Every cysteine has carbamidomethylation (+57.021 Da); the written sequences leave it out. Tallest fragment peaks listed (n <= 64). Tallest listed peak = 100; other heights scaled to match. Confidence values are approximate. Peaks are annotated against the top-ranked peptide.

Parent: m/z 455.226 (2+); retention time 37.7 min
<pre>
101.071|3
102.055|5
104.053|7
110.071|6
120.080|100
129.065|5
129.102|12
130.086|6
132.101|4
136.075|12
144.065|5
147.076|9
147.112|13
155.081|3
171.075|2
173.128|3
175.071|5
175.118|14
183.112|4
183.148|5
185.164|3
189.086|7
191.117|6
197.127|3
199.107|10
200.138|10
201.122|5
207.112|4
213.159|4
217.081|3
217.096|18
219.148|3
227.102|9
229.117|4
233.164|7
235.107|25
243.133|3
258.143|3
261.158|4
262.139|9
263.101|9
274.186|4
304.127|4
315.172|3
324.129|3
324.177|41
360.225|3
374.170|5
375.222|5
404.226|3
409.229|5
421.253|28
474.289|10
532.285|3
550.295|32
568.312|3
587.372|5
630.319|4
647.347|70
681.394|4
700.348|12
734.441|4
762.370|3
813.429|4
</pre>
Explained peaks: 175.118 y(1)+ +R, 274.186 y(2)+ +V, 421.253 y(3)+ +F, 550.295 y(4)+ +E, 647.347 y(5)+ +P, 324.177 y(5)++, 762.370 y(6)+ +D, 263.101 b(2)+ +FD, 404.226 y(3)-NH3+, 532.285 y(4)-H2O+, 630.319 y(5)-NH3+, 315.172 y(5)-H2O++, 235.107 a(2)+, 199.107 int(PE-CO), 227.102 int(PE), 374.170 int(PEF), 102.055 Imm-E, 120.080 Imm-F
Sequence: FDPEFVR
Conf.: very strong, 99%
Close rivals: none found
PTMs: none
Calculated mass: 908.4392 Da
Share of listed intensity explained: 58%
Cleavages seen: 6 of 6
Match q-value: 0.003
Source protein: Serine/threonine-protein kinase Sgk1-like isoform X1 (LOC116294059, A0A6P8HQR3)
Precursor neutral mass: 908.437 Da
Termini: one end was not made by the enzyme
Order not fixed by the main ion series: none

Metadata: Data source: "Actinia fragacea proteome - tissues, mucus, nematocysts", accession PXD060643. Sample species: Actinia fragacea. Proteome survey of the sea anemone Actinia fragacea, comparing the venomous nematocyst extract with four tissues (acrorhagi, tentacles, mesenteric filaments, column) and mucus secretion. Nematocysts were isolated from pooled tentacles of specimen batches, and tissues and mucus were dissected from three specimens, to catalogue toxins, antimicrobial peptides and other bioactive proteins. Recorded for this sample: extract: SDT buffer protein extract, trypsin digest. Digestion enzyme: trypsin. Run on Q Exactive HF, fragmented with HCD.